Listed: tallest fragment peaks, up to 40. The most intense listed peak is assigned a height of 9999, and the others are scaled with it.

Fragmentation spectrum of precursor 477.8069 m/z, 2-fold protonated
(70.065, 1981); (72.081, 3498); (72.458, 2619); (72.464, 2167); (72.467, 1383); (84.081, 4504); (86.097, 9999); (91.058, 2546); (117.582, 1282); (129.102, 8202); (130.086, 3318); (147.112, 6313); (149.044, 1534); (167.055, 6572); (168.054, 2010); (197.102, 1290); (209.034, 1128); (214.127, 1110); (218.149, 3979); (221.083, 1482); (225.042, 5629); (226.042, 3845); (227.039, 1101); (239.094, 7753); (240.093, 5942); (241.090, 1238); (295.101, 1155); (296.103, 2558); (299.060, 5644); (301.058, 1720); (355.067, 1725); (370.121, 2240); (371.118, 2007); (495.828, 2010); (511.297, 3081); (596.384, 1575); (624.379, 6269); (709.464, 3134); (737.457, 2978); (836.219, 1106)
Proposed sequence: GRPTVILAK
How sure: 50%
Lower-ranked matches: GRPTVLLAK (confidence 50%)
The I/L forms fit the peaks equally well.
Fragment assignments for the leading candidate: {"86.10": "immonium L/I", "129.10": "y1-H2O", "147.11": "y1", "624.38": "b6", "84.08": "immonium K-NH3", "218.15": "y2", "72.08": "immonium V", "130.09": "y1-NH3", "709.46": "a7", "511.30": "b5", "737.46": "b7", "70.07": "immonium P", "596.38": "a6", "197.10": "b2-NH3", "214.13": "b2"}

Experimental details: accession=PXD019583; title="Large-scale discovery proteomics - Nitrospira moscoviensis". Sample source (organism): Nitrospira moscoviensis. Conditions of this sample: run type: fraction series; strain: M-1; genome: NZ_CP011801.1; material: cells; medium: NOB mineral salts medium with nitrite; setting: membrane bioreactor, steady state; extract: soluble protein fraction, high pH reversed-phase fractionated; fraction: high pH fraction 6. The enzyme used for digestion was trypsin. MS/MS acquired on Q Exactive.